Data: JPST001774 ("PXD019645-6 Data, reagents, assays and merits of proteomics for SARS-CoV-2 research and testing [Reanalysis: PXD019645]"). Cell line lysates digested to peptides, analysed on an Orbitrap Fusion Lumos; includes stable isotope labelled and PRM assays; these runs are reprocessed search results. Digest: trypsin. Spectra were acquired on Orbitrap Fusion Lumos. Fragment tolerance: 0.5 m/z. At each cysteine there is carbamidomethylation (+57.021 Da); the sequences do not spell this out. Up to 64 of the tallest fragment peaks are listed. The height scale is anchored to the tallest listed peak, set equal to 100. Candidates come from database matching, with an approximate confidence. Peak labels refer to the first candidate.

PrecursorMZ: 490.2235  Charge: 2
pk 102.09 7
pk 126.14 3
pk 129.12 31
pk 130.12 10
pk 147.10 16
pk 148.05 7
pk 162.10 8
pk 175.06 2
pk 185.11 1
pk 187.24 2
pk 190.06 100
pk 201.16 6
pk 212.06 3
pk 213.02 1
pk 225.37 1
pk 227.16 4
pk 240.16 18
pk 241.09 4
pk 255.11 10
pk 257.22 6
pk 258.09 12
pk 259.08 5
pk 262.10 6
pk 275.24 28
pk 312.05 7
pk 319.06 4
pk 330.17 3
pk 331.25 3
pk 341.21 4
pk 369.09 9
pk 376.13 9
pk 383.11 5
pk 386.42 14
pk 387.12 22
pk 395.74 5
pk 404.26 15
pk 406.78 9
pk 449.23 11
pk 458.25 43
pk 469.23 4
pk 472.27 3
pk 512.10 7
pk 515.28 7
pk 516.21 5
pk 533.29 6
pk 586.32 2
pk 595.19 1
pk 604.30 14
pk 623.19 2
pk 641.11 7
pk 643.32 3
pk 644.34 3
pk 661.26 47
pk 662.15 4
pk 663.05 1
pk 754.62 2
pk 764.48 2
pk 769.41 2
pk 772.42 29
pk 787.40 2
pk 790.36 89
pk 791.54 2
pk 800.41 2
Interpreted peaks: b1 (190.06) | y7 (790.36) | y6 (661.26) | y1-H2O (129.12) | y7-H2O (772.42) | y2 (275.24) | y1 (147.10) | y3 (404.26) | y5 (604.30) | y2-NH3 or y4-H2O++ (258.09) | b3 (376.13) | a1 (162.10) | y4-H2O (515.28) | y2-H2O (257.22) | y4 (533.29) | y7++ (395.74) | b2 (319.06) | y6 13C (662.15) | y6++ (331.25) | y6-NH3 (644.34) | y6-H2O (643.32) | y7 13C (791.54) | y5-H2O (586.32)
First choice: (+42.01)-M(+15.99)EGAEEKK (confidence 0.99)
Modified residues: acetylation on the N-terminus and oxidation on M1
Theoretical neutral mass: 978.4328 Da
Precursor error: -0.4 ppm
Share of listed intensity explained: 63%
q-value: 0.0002
Order not shown by the fragments: none